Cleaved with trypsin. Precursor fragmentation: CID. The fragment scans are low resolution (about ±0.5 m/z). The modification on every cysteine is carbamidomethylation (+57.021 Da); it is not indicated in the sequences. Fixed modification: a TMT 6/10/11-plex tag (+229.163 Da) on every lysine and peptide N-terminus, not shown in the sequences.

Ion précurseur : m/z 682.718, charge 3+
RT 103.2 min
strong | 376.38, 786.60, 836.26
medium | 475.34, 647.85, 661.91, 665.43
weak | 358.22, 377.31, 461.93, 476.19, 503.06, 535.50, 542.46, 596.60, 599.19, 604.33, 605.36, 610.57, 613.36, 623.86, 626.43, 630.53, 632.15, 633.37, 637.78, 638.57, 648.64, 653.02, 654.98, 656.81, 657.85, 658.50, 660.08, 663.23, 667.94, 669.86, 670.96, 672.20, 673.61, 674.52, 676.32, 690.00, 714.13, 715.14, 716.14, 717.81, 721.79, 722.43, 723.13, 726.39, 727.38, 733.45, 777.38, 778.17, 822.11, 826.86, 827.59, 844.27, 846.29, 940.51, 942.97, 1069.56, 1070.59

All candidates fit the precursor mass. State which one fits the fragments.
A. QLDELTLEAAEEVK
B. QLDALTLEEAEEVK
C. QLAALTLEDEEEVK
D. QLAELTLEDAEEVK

Final answer: C, QLAALTLEDEEEVK. Matched ions (b and y): 7 for A, 7 for B, 13 for C and 8 for D.

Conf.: very high
Fragment annotation:
- 376.38: y1
- 475.34: y2
- 604.33: y3
- 733.45: y4
- 542.46: b3
- 613.36: b4
- 726.39: b5
- 827.59: b6
- 940.51: b7
- 1069.56: b8
- 535.50: b8++
- 786.60: b12++
- 836.26: b13++
- 377.31: y1 13C
- 476.19: y2 13C
- 605.36: y3 13C
- 727.38: b5 13C
- 1070.59: b8 13C